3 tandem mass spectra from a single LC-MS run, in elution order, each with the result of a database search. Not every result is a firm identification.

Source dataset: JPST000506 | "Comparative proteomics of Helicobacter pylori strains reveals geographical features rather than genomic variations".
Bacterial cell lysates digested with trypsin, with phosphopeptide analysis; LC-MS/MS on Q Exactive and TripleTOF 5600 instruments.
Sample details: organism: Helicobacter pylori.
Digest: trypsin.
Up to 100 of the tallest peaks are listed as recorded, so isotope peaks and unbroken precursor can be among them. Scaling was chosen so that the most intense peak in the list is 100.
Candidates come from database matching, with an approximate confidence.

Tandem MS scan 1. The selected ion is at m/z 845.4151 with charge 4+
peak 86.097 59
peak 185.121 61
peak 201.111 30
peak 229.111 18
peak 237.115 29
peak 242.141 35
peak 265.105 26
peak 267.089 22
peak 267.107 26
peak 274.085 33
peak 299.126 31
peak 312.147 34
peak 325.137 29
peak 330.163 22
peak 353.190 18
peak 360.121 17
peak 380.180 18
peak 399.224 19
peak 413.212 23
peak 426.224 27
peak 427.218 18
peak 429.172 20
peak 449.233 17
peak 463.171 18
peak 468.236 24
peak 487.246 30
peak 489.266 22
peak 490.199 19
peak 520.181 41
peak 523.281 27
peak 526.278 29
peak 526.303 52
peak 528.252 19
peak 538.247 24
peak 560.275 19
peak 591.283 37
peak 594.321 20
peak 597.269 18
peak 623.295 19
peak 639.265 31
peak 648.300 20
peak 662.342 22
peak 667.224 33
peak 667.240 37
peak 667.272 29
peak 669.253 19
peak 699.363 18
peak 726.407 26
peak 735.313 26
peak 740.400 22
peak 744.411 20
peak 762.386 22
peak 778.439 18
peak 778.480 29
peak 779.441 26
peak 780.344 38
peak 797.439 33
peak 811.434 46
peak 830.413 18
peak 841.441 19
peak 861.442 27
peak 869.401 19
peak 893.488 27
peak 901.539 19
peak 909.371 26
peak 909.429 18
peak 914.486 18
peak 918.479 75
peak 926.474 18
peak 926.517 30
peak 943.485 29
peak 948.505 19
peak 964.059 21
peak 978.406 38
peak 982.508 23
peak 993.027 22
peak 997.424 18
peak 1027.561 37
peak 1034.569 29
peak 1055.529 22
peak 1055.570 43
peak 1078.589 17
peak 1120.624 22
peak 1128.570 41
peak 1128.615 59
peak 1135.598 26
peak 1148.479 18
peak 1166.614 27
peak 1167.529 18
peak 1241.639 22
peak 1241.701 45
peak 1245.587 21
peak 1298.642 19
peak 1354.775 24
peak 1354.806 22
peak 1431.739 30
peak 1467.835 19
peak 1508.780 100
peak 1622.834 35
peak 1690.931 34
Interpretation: (cam)-STC(cam)NFLESLGVEVTYLPINEHGSITADQVK (toss-up, 40%)
Peak identities: 86.097 imm. L/I, 330.163 int. LES, 399.224 int. LGVE, 489.266 y4, 520.181 b4, 662.342 y18³⁺, 667.240 b5, 780.344 b6, 811.434 y15²⁺, 909.371 b7, 918.479 y9, 943.485 y17²⁺, 978.406 b8-H2O, 993.027 y18²⁺, 1055.529 y10, 1135.598 y21²⁺, 1298.642 y12, 1508.780 y14

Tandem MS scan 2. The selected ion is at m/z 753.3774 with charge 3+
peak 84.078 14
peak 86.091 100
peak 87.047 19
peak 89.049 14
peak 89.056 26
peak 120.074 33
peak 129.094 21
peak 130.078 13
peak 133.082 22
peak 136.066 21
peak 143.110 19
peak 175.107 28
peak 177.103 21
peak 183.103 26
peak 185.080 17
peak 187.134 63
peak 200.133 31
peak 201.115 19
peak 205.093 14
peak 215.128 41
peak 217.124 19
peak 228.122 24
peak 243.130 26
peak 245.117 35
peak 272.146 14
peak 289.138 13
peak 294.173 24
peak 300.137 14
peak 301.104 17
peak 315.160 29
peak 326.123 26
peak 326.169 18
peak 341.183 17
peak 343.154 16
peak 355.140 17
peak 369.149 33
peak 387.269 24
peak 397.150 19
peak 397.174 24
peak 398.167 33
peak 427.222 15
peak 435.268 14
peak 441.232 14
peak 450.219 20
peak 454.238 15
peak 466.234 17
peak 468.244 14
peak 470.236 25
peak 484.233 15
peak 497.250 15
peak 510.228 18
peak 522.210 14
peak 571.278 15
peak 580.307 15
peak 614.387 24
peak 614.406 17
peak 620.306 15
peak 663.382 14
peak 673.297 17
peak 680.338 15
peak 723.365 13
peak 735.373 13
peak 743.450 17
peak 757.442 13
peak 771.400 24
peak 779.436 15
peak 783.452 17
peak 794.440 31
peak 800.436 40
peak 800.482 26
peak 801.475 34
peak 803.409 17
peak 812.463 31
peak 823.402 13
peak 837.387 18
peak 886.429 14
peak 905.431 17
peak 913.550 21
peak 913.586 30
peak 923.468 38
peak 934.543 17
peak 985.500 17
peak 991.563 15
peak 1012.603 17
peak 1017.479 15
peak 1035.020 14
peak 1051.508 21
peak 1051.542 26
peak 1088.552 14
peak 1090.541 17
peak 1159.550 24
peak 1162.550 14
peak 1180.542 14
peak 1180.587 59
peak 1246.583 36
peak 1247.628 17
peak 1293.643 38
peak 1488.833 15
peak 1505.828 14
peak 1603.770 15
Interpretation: NISLNIPFISAAMDTVTEH(cam)K (long shot, 30%); or NISLNIPFISAAMDTVTE(cam)HK (long shot, 5%)
Peak identities (first sequence): 470.236 y3, 571.278 y4, 680.338 y12²⁺, 771.400 y6, 886.429 y7, 1012.603 b9, 1017.479 y8, 1159.550 y10, 1246.583 y11, 1603.770 y14

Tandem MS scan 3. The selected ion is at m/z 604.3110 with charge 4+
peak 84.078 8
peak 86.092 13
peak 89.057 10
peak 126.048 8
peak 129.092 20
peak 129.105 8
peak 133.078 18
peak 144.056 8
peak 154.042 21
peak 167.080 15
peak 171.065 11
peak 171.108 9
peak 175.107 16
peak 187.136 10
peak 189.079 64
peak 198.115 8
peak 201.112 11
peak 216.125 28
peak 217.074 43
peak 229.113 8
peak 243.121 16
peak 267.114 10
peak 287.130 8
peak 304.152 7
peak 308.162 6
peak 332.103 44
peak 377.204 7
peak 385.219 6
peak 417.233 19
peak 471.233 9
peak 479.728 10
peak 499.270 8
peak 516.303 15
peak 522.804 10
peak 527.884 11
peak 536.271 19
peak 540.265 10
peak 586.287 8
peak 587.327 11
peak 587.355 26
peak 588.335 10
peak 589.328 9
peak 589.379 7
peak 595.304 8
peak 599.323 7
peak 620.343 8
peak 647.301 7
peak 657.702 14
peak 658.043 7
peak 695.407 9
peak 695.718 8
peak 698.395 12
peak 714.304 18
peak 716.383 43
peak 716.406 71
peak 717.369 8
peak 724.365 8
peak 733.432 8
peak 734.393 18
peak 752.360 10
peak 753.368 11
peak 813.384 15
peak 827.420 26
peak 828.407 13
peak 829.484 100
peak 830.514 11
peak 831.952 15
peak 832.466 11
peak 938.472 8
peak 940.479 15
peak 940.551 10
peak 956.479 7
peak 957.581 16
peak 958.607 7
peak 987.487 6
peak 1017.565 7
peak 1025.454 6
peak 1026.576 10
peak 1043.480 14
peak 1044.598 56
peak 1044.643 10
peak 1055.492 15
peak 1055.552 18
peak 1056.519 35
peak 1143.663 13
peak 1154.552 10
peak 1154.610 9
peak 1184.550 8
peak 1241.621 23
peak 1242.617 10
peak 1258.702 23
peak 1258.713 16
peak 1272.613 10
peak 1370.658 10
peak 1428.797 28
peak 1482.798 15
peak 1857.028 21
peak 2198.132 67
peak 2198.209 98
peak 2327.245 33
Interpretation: SEDIIH(cam)SFGIDVSKIEAVIER (likely, 75%)
Peak identities: 287.130 y2-NH3, 332.103 b3, 522.804 y9²⁺, 540.265 b5-H2O, 587.355 y5, 698.395 y6-H2O, 716.383 y6, 724.365 a6, 752.360 b6, 829.484 y7, 831.952 y15²⁺, 940.551 y8-NH3, 957.581 y8, 1025.454 b9-H2O, 1026.576 y9-H2O, 1043.480 b9, 1044.598 y9, 1143.663 y10, 1258.702 y11, 1370.658 b12, 1428.797 y13, 2198.209 y19, 2327.245 y20